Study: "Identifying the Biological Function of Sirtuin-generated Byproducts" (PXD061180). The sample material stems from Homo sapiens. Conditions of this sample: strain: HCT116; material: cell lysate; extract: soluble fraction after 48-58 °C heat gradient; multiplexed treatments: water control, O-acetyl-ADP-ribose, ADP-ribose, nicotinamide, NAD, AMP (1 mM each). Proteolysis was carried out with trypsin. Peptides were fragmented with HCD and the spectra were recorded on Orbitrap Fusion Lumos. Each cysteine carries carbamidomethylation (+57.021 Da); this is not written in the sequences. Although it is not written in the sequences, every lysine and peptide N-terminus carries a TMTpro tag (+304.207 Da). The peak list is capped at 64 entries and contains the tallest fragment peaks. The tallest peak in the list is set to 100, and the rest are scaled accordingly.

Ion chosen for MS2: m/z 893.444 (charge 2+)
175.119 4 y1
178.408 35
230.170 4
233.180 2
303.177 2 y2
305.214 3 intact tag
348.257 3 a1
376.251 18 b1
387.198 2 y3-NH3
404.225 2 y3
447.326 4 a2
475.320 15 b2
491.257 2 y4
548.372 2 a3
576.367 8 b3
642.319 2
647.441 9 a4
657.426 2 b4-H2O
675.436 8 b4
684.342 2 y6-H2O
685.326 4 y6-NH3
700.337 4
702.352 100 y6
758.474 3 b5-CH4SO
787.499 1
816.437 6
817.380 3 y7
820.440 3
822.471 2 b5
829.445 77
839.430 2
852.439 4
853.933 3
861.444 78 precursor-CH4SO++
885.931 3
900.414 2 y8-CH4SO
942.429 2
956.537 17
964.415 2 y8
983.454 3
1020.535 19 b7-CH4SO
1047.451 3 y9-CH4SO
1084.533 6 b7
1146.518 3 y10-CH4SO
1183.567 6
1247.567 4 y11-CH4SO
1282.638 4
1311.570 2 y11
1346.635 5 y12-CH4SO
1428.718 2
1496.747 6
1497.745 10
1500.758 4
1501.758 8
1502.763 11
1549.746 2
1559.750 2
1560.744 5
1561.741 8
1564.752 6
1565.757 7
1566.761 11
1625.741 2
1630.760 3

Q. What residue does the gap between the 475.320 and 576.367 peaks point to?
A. The spacing of 101.047 matches threonine (T), whose residue mass is 101.048.

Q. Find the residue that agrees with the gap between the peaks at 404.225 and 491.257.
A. That is a gap of 87.032, so it matches serine (S) (residue mass 87.032).

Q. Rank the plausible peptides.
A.
#1 AVTVM[Oxidation]M[Oxidation]DPNSTQR | almost certain, 99%

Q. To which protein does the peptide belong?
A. Exportin-5 (XPO5, Q9HAV4), residues 16 to 28.

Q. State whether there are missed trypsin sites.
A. No.